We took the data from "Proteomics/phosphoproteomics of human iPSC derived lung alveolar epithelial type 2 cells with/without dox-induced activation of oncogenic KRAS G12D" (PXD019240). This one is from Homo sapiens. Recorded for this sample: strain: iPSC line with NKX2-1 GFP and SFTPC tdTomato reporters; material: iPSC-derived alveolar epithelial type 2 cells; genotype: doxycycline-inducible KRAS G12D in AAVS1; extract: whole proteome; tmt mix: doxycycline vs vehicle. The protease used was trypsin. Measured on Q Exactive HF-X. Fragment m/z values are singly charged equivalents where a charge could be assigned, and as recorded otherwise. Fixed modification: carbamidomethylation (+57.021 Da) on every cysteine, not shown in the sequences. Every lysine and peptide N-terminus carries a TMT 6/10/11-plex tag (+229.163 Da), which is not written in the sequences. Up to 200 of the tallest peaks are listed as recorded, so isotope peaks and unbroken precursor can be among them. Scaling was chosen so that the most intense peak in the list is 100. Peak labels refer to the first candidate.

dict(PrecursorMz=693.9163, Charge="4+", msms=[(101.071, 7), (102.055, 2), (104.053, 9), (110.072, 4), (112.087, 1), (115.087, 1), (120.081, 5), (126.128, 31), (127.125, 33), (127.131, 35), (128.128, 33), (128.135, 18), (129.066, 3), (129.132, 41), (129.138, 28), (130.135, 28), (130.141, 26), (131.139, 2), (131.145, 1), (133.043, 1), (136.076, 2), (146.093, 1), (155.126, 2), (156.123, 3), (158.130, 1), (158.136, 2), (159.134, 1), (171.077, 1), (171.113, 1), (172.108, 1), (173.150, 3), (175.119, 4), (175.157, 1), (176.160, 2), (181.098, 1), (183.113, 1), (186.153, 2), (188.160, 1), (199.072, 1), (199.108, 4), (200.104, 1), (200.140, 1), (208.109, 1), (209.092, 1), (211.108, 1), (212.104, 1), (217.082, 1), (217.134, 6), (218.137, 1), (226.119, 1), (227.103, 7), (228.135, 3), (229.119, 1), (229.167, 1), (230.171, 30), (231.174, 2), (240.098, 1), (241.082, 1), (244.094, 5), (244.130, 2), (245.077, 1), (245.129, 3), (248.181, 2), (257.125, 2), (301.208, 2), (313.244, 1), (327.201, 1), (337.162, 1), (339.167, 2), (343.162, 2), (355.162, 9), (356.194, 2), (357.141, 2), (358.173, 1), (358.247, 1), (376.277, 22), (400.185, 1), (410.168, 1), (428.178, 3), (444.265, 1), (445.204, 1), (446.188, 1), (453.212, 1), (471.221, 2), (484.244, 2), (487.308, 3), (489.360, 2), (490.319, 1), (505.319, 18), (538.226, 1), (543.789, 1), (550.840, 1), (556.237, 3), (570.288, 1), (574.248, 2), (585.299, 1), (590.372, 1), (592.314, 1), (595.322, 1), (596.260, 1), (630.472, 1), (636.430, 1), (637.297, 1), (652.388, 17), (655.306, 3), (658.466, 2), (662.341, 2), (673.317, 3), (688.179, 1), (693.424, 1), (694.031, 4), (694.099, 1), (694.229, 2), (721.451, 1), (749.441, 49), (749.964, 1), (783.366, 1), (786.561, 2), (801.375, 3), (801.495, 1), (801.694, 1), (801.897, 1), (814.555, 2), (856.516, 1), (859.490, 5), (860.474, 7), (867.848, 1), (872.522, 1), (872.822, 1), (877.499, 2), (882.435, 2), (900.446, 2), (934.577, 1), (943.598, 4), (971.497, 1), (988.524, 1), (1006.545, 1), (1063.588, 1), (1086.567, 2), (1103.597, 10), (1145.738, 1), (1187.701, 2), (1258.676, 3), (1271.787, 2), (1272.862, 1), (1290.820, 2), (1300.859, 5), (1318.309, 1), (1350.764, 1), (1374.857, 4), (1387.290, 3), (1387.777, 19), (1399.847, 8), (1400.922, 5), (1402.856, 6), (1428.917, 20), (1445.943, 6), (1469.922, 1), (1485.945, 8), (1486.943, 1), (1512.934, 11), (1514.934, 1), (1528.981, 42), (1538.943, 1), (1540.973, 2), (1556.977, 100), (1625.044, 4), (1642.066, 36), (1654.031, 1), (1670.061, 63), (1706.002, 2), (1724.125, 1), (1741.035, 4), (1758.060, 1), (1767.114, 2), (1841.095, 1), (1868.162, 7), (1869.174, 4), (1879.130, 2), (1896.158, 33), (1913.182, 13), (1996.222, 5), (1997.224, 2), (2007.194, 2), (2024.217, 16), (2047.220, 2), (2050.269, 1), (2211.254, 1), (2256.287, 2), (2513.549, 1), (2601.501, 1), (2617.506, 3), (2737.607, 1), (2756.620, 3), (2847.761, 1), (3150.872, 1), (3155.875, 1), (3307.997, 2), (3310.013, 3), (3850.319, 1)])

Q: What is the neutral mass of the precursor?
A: The m/z less the proton mass (1.00728), all multiplied by 4, is 2771.636 Da.

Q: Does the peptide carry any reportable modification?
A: No modification to report.

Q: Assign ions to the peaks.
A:
- 101.071: imm. Q
- 102.055: imm. E
- 120.081: imm. F
- 126.128: reporter ion
- 127.125: reporter ion
- 127.131: reporter ion
- 128.128: reporter ion
- 128.135: reporter ion
- 129.132: reporter ion
- 129.138: reporter ion
- 130.135: reporter ion
- 130.141: reporter ion
- 131.139: reporter ion
- 131.145: reporter ion
- 199.108: internal PE-CO
- 209.092: internal PE-H2O
- 211.108: internal VE-H2O
- 217.134: internal PF-CO
- 218.137: internal PF-CO iso1
- 226.119: internal QP
- 227.103: internal PE
- 229.119: internal VE
- 230.171: whole tag
- 231.174: whole tag iso1
- 245.129: internal PF
- 257.125: internal QQ
- 301.208: b1
- 355.162: internal PEQ
- 358.247: b3(2+)
- 376.277: y1
- 487.308: y2-H2O
- 505.319: y2
- 543.789: y7-NH3(2+)
- 630.472: a2
- 652.388: y3
- 658.466: b2
- 749.441: y4
- 786.561: a4
- 814.555: b4
- 859.490: y5-H2O
- 860.474: y5-NH3
- 877.499: y5
- 943.598: b5
- 988.524: y6-H2O
- 1006.545: y6
- 1086.567: y7-NH3
- 1103.597: y7
- 1272.862: a6
- 1300.859: b6
- 1400.922: a7
- 1428.917: b7
- 1528.981: a8
- 1556.977: b8
- 1642.066: a9
- 1670.061: b9
- 1767.114: b10
- 1868.162: a11
- 1869.174: a11 iso1
- 1879.130: b11-NH3
- 1896.158: b11
- 1996.222: a12
- 1997.224: a12 iso1
- 2007.194: b12-NH3
- 2024.217: b12

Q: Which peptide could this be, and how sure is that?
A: AKGVEKQQLPEQPFEK - 0.99